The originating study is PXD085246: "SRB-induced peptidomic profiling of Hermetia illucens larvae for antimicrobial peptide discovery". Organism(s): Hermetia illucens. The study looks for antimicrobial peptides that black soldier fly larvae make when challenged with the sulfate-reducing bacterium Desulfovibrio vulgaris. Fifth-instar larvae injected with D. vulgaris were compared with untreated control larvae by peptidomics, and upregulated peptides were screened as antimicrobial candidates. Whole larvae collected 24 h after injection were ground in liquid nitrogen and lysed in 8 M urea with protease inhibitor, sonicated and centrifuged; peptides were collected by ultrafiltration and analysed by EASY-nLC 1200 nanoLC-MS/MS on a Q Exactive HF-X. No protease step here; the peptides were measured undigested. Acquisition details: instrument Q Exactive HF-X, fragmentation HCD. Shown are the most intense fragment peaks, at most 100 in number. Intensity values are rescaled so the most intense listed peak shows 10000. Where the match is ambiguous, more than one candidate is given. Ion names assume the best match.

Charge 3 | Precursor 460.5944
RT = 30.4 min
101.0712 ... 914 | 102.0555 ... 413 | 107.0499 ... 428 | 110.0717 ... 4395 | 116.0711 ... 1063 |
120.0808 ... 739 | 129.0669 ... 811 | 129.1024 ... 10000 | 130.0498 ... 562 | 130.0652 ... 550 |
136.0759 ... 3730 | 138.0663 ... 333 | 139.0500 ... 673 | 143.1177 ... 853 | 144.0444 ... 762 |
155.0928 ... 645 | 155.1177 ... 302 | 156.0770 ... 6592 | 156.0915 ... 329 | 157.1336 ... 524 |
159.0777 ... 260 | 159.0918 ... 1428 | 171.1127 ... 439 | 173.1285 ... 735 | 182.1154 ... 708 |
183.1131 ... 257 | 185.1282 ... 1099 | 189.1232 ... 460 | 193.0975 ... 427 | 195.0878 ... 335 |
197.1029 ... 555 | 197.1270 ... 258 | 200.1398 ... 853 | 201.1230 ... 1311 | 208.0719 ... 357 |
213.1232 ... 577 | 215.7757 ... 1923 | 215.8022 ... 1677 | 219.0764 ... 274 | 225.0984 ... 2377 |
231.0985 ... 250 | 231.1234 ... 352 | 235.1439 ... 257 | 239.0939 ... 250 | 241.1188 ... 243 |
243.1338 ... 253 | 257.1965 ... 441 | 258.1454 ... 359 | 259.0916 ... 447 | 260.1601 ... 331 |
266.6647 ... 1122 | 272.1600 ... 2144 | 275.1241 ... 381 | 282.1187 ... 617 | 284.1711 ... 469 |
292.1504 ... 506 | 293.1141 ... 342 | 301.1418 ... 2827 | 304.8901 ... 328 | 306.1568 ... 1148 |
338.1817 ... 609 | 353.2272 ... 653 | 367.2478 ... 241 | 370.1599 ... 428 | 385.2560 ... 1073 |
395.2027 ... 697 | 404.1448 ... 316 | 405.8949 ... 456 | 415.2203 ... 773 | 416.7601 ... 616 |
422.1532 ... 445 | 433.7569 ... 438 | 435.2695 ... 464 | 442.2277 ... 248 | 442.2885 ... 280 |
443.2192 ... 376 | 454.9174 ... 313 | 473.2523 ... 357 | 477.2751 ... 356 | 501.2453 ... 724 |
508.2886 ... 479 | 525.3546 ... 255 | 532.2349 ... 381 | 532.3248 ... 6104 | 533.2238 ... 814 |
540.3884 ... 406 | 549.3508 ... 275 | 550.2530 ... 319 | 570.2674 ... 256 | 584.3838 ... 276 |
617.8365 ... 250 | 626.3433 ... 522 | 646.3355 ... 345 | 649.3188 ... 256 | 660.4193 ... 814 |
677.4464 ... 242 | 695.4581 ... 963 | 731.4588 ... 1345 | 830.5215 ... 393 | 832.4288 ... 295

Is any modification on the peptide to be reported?
No, nothing to report.

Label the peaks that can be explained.
102.0555: imm(E) | 120.0808: imm(F) | 136.0759: imm(Y) | 241.1188: b2-17 | 258.1454: b2 | 266.6647: y4^2 | 367.2478: internal PLR | 370.1599: b3-17 | 404.1448: internal EEY-18 | 422.1532: internal EEY | 435.2695: y3 | 454.9174: precursor-17^3 | 473.2523: b8^2 | 532.2349: b4-18 | 532.3248: y4 | 533.2238: b4-17 | 550.2530: b4 | 617.8365: y10-17^2 | 626.3433: y10^2 | 649.3188: b5 | 660.4193: y5 | 731.4588: y6 | 830.5215: y7

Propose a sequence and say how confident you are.
* KEEYVAKPLRF (confidence 99%)

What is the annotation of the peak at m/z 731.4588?
Ion y6 is the peak at m/z 731.4588: the last 6 residues (AKPLRF), charge 1+.

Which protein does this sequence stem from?
Pupal cuticle protein Edg-78E (HERILL_LOCUS13156, A0A7R8V1D0), residues 121 to 131.

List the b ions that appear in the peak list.
b2, b4, b5 and b8.

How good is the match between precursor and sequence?
The m/z should be 460.5942 in theory, so the error is +0.4 ppm.